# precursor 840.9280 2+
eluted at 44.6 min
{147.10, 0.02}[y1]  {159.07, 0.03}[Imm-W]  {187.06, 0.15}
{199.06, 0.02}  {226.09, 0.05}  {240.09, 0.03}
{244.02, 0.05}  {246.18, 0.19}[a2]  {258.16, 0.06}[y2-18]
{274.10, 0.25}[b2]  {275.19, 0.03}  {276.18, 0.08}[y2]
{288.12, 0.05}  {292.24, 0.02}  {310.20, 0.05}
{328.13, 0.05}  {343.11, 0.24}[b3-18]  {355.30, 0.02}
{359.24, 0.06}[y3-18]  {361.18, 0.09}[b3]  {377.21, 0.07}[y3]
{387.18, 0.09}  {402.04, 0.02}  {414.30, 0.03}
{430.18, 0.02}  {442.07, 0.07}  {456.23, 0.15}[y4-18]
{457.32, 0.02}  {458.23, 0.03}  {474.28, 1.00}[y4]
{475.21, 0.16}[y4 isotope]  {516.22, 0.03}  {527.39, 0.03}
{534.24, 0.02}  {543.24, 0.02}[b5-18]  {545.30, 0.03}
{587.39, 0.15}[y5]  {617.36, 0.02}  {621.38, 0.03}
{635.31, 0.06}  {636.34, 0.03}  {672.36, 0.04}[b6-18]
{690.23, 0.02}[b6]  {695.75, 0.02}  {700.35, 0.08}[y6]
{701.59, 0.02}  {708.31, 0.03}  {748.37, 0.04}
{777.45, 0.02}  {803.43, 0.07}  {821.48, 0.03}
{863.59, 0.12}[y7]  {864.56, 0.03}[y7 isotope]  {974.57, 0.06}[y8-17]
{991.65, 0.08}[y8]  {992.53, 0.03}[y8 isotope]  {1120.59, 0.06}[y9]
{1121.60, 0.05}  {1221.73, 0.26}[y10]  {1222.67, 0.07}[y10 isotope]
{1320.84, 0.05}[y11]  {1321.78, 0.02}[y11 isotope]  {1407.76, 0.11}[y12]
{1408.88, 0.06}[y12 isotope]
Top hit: SWSVTEQYLIPTEK - very strong
PTMs: none; Precursor error: +0.5 ppm; Share of listed intensity explained: 73%; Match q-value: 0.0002; From protein: Endoglucanase F (celCCF, P37698); Location: 109-122; Organism: Ruminiclostridium cellulolyticum; Measured neutral mass: 1679.841 Da; Residues the ladder does not order: S1-W2

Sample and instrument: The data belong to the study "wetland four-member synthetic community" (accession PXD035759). Sample conditions: organism: Ruminiclostridium cellulolyticum + Desulfovibrio vulgaris + Methanospirillum hungatei + Methanosaeta concilii; strain: H10 + Hildenborough + JF-1 + GP6; material: cells (quad-culture cell pellet); medium: modified VM medium with 10 g/L cellulose. The digesting enzyme was trypsin. Fragmentation: HCD; instrument: LTQ Orbitrap Elite. MS2 resolution: low (0.5 m/z tolerance).